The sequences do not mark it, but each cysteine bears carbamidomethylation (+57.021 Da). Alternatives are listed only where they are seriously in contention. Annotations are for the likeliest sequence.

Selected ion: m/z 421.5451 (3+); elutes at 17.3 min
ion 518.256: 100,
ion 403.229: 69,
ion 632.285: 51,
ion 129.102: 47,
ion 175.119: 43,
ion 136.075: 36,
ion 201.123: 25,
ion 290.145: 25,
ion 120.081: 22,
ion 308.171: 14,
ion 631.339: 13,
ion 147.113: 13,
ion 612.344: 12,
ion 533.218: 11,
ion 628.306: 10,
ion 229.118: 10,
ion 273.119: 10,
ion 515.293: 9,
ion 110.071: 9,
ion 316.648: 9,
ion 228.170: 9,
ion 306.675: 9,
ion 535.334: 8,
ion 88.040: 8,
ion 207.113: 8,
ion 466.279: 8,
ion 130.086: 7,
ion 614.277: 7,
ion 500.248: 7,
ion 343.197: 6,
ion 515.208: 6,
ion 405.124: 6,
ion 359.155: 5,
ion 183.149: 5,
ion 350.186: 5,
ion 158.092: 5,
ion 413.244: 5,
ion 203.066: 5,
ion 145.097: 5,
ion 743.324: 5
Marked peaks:
175.119	y1 +R
290.145	y2 +D
403.229	y3 +L
518.256	y4 +D
631.339	y5 +L
228.170	b2 +VK
343.197	b3 +D
632.285	b6 +SSD
316.648	b6^2
158.092	y1-NH3
273.119	y2-NH3
500.248	y4-H2O
614.277	b6-H2O
201.123	DL-CO internal
203.066	DS internal
229.118	DL internal
405.124	DSSD internal
88.040	immonium D
Candidate: VKDSSDLDLDR
Estimated confidence: fairly high
Modifications: none
Molecular formula: C51H87N15O22
Cleavages seen: 7 of 10
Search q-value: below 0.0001
Taxon: Nezara viridula
Observed mass: 1261.613 Da

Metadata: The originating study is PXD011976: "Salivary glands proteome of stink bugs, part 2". The biological material was derived from Nezara viridula. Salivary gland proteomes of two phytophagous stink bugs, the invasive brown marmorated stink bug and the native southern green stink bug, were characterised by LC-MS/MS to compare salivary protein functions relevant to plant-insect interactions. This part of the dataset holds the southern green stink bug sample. Conditions of this sample: material: salivary glands; sex and stage: mature female; extract: soluble protein extract, trypsin digest. The proteins were cleaved with trypsin. MS used: Q Exactive Plus.